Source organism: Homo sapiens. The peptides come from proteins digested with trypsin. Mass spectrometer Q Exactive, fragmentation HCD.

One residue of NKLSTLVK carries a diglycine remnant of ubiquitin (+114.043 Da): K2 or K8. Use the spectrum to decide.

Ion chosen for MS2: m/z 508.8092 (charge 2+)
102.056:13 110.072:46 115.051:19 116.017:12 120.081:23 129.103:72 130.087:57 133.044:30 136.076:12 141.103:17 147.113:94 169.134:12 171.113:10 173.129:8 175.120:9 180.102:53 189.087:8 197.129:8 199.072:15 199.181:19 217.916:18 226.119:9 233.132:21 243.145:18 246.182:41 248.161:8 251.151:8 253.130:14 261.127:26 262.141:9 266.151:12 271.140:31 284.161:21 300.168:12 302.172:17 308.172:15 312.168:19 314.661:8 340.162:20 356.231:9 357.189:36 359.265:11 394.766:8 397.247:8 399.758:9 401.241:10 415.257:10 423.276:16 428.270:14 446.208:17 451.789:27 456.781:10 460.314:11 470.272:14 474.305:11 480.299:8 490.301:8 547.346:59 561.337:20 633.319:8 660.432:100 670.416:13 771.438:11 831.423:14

site: K2 | peptide: NK(+114.04)LSTLVK. The evidence from y1 at 147.113, y5 at 547.346 and y6 at 660.432 fits K2 and not K8.

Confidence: high
What each peak is: 129.103 (y1-H2O); 130.087 (y1-NH3); 147.113 (y1); 246.182 (y2); 284.161 (LST-H2O internal); 302.172 (LST internal); 340.162 (b2-NH3); 357.189 (b2); 359.265 (y3); 401.241 (STLV internal); 415.257 (LSTL internal); 451.789 (y7(2+)); 460.314 (y4); 470.272 (b3); 547.346 (y5); 660.432 (y6); 771.438 (b6)